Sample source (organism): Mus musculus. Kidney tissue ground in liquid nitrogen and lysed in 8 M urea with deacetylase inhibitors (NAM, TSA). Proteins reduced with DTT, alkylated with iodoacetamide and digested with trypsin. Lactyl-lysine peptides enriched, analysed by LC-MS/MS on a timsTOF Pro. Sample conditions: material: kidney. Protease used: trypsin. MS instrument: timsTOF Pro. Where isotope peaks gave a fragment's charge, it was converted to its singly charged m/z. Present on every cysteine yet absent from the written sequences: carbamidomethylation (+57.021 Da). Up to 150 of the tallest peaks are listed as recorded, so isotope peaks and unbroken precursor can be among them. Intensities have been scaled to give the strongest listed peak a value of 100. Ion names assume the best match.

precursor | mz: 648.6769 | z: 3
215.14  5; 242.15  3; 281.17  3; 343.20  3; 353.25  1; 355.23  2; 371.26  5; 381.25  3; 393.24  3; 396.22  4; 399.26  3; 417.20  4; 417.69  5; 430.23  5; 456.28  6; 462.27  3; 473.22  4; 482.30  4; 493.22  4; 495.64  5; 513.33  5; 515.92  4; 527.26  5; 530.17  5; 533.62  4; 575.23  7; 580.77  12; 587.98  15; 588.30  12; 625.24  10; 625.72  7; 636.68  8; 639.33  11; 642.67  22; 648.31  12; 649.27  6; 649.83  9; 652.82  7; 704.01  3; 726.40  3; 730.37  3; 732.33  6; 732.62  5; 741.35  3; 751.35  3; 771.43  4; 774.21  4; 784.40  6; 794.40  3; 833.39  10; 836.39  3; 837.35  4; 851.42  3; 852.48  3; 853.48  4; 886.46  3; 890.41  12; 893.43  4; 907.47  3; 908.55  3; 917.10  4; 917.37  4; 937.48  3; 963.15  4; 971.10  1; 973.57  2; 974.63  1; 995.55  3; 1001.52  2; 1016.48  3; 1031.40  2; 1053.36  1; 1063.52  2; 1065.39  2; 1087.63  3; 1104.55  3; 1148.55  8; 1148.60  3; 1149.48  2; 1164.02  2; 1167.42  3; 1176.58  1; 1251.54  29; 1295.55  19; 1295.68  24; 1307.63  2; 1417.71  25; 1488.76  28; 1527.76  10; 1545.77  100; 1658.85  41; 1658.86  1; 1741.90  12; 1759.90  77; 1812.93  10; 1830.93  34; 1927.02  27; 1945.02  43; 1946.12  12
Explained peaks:
y6	732.33
y7	833.39
y7(2+)	417.20
y8	890.41
y9	1104.55
y10(2+)	588.30
y11(2+)	652.82
y12	1417.71
y13	1488.76
y14	1545.77
y15	1658.85
y16	1759.90
y17	1830.93
b4	399.26
b5	456.28
y14-18	1527.76
y16-18	1741.90
y17-18	1812.93
y17-17(2+)	907.47
b4-18	381.25
parent-18(3+)	642.67
int. LGA	242.15
int. AK[+86.0368]G	343.20
int. LGAL	355.23
Peptide: LATLGALEAK[+86.0368]GTDGHTFR (90%)
PTMs: hydroxyisobutyrylation on K10 | Molecular formula: C85H138N24O28 | Explained intensity: 49% | Bonds covered: 12 of 17 | Protein's organism: Mus musculus | Precursor neutral mass: 1943.009 Da